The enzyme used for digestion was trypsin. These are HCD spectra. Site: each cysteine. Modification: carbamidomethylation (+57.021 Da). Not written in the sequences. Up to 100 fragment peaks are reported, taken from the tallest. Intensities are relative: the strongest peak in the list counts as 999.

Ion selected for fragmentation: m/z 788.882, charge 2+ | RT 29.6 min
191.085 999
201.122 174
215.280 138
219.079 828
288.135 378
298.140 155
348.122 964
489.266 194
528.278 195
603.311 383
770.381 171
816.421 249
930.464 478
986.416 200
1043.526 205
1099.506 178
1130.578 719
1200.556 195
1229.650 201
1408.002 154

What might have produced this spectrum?
SMEVSLNNVNNDIK (0.99)

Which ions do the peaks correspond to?
y4 489.266
y5 603.311
y7 816.421
y8 930.464
y10 1130.578
y11 1229.650
b2 219.079
b3 348.122
a2 191.085
internal SL 201.122

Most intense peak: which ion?
Ion: a2. m/z: 191.085. Corresponds to the first 2 residues (SM), charge 1+, minus CO.